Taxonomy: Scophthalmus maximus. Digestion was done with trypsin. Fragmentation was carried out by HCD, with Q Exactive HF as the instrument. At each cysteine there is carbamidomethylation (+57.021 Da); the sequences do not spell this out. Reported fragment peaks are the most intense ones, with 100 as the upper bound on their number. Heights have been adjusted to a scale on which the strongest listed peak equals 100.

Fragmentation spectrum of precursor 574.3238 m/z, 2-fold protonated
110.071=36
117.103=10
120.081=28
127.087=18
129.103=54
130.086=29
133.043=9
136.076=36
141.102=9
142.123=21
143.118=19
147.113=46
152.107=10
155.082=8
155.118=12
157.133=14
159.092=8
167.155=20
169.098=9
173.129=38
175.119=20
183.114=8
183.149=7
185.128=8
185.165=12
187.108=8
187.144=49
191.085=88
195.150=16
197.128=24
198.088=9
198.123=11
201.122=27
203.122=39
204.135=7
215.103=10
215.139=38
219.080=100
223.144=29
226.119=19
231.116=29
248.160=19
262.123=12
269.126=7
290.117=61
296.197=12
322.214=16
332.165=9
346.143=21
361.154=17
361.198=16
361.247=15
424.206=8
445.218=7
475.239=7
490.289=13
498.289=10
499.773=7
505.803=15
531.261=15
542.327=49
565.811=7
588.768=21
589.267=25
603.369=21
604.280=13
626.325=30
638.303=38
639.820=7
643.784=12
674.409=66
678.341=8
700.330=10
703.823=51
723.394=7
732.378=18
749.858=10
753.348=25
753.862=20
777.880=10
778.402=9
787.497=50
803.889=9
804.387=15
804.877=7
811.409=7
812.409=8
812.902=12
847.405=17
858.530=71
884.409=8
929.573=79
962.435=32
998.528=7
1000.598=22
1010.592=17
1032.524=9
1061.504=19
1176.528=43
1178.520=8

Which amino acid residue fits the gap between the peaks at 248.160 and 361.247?
A residue mass of 113.084, that of leucine or isoleucine (L/I), matches the observed gap of 113.087.

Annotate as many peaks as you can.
{"147.113": "y1", "248.160": "y2", "361.247": "y3", "490.289": "y4", "603.369": "y5", "674.409": "y6", "787.497": "y7", "858.530": "y8", "929.573": "y9", "1000.598": "y10", "219.080": "b2", "290.117": "b3", "361.154": "b4", "129.103": "y1-H2O", "130.086": "y1-NH3", "155.082": "b2-CH4SO", "226.119": "b3-CH4SO", "191.085": "a2", "262.123": "a3", "542.327": "p-CH4SO^2", "565.811": "p-NH3^2"}

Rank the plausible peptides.
1) M[Oxidation]AAAIALELTK (confidence 0.99)
Probably mixed in: LTVMVDVDDKNEWR, charge 3, m/z 573.95; its peaks: y1 175.119, b2 215.139, y2 361.198, y4 604.280, y5 732.378, y6 847.405, y7 962.435, y8 1061.504, y9 1176.528